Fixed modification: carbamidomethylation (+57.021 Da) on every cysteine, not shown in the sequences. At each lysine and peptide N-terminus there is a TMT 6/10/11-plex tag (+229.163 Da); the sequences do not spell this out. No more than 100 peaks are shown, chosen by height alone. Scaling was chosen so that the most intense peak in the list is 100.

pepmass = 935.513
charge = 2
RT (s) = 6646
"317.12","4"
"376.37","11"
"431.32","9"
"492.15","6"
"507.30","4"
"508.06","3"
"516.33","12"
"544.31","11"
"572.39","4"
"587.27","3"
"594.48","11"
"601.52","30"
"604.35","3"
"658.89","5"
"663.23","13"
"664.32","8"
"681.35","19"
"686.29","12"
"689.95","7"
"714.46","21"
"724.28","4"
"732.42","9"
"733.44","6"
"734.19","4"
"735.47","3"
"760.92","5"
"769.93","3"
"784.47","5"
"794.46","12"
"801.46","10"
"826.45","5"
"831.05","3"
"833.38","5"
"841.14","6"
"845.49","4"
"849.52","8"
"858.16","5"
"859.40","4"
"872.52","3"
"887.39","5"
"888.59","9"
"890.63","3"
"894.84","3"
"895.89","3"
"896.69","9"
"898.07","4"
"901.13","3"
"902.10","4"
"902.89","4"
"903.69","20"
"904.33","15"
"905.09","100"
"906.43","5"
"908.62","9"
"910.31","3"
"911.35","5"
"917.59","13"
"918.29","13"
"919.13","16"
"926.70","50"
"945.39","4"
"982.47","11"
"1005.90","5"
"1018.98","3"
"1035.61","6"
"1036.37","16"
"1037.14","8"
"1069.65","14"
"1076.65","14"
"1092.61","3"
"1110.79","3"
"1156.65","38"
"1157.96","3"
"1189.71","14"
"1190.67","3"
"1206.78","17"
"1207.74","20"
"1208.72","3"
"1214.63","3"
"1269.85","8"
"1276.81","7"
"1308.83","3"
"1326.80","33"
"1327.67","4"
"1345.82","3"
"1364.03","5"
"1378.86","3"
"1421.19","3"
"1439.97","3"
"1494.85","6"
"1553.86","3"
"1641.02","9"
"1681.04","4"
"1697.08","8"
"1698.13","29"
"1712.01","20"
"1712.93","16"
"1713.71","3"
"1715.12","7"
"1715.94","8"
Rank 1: SNIGISSGMLSSMK
Chance of being right: 99%
Also possible: n/a
Molecular formula: C73[13C]8H142N18[15N]2O25S2
Calculated monoisotopic mass: 1869.0106 Da
Explained intensity: 42%
Bond coverage: 12 of 13
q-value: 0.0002
Protein's organism: Paratrimastix pyriformis
Measured neutral mass: 1869.011 Da
Residues the ladder does not order: G8-M9
Peak labels:
* 317.12 = b1
* 376.37 = y1
* 431.32 = b2
* 507.30 = y2
* 516.33 = a3
* 544.31 = b3
* 594.48 = y3
* 601.52 = b4
* 681.35 = y4
* 714.46 = b5
* 784.47 = b6-NH3
* 794.46 = y5
* 801.46 = b6
* 888.59 = b7
* 908.62 = y6-NH3
* 917.59 = a8
* 926.70 = prec-H2O²⁺
* 982.47 = y7
* 1069.65 = y8
* 1076.65 = b9
* 1156.65 = y9
* 1189.71 = b10
* 1190.67 = b10 iso1
* 1269.85 = y10
* 1276.81 = b11
* 1308.83 = y11-H2O
* 1326.80 = y11
* 1327.67 = y11 iso1
* 1345.82 = b12-H2O
* 1439.97 = y12
* 1494.85 = b13
* 1553.86 = y13

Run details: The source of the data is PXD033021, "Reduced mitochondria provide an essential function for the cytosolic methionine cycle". The biological source of the sample is Paratrimastix pyriformis. Sample details: material: cells; tmt channels: differential centrifugation subcellular fractions (LOPIT). The protease here was trypsin. Setup: Orbitrap Fusion, CID. Low-resolution MS/MS; allow 0.5 m/z on fragment masses.